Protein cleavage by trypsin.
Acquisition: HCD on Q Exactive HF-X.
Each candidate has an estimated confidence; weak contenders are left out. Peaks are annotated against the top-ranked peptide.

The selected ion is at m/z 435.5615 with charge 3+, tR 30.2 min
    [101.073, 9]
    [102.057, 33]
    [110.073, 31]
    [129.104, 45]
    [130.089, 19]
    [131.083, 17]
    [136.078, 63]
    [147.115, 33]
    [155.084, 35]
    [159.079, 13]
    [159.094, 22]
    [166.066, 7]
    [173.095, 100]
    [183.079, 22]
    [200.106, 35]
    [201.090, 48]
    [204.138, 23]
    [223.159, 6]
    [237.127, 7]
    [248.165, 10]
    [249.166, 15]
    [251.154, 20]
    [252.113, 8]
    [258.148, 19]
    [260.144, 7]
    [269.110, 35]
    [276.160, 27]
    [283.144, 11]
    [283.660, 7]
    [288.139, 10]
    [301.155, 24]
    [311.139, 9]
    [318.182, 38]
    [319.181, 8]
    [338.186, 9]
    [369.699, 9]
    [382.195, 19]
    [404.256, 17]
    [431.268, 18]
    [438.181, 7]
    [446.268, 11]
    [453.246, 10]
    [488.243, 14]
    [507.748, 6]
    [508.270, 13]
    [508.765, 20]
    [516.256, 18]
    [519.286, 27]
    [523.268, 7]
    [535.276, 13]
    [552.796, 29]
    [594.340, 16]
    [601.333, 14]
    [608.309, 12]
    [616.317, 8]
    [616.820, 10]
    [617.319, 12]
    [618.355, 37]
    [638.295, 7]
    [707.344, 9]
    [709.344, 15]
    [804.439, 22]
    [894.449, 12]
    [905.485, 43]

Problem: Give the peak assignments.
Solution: 147.115 -> y1 +K; 276.160 -> y2 +E; 404.256 -> y3 +K; 519.286 -> y4 +D; 260.144 -> y4^2+; 618.355 -> y5 +V; 804.439 -> y6 +W; 905.485 -> y7 +T; 453.246 -> y7^2+; 552.796 -> y9^2+ +AQ; 617.319 -> y10^2+ +E; 201.090 -> b2 +AE; 129.104 -> y1-H2O; 130.089 -> y1-NH3; 258.148 -> y2-H2O; 601.333 -> y5-NH3; 508.270 -> y8-H2O^2+; 508.765 -> y8-NH3^2+; 608.309 -> y10-H2O^2+; 183.079 -> b2-H2O; 173.095 -> a2; 200.106 -> int AQ; 283.144 -> int AQT-H2O; 288.139 -> int TW; 301.155 -> int AQT; 101.073 -> immonium Q; 102.057 -> immonium E; 159.094 -> immonium W

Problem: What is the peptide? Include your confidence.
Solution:
1) AEAQTWVDKEK (high, 99%)
Another precursor seems to contribute: ASLHNADYINGK (3+, m/z 434.89): 159.079 -> b2; 204.138 -> y2; 318.182 -> y3; 431.268 -> y4; 523.268 -> b5; 894.449 -> y8